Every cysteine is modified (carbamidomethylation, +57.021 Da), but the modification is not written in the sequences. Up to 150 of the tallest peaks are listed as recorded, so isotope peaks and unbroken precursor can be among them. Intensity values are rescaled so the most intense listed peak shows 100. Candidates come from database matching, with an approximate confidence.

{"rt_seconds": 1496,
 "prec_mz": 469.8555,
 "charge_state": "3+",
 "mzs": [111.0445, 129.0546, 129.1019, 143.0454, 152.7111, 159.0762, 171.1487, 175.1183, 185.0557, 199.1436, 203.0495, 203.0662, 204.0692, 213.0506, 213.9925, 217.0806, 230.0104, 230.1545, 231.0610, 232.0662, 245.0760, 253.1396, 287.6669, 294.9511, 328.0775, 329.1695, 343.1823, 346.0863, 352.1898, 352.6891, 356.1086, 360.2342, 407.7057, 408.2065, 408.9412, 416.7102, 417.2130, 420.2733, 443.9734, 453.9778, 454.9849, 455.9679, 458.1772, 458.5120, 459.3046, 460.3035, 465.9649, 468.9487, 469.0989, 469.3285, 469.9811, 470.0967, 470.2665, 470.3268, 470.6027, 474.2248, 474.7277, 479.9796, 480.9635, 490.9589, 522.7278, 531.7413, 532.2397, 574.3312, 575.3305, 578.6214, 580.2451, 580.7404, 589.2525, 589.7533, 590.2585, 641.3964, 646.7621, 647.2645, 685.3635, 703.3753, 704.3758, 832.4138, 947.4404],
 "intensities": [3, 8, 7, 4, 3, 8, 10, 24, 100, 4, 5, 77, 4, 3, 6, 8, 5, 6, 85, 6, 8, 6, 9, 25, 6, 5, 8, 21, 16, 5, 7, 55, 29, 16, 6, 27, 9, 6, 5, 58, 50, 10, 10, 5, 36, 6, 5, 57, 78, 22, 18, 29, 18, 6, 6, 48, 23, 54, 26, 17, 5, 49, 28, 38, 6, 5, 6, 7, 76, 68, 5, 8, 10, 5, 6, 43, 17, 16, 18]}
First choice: DDDDDEEDVGKR 99%
Modified residues: none
Monoisotopic mass: 1406.5434 Da
Error: +0.9 ppm
Explained intensity: 57%
From protein: Protein MAK16 homolog (MAK16, Q9BXY0)
Measured neutral mass: 1406.545 Da
Fragment annotation: y_1+ = 175.12 | a_2+ = 203.07 | a_2+ isotope = 204.07 | b_2-H2O+ = 213.05 | internal-DE-CO = 217.08 | y_4++ = 230.15 | b_2+ = 231.06 | b_2+ isotope = 232.07 | internal-DE = 245.08 | y_5++ = 287.67 | b_3-H2O+ = 328.08 | y_6-H2O++ = 343.18 | b_3+ = 346.09 | y_6++ = 352.19 | y_6++ isotope = 352.69 | y_3+ = 360.23 | y_7-H2O++ = 407.71 | y_7-H2O++ isotope = 408.21 | y_7++ = 416.71 | y_7++ isotope = 417.21 | y_4+ = 459.30 | y_4+ isotope = 460.30 | y_8++ = 474.22 | y_8++ isotope = 474.73 | y_9-H2O++ = 522.73 | y_9++ = 531.74 | y_9++ isotope = 532.24 | y_5+ = 574.33 | y_5+ isotope = 575.33 | y_10-H2O++ = 580.25 | y_10-NH3++ = 580.74 | y_10++ = 589.25 | y_10++ isotope = 589.75 | y_10++ 2nd isotope = 590.26 | y_11++ = 646.76 | y_11++ isotope = 647.26 | y_6-H2O+ = 685.36 | y_6+ = 703.38 | y_6+ isotope = 704.38 | y_7+ = 832.41 | y_8+ = 947.44

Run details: The sample originates from Homo sapiens. Which fragmentation method? HCD.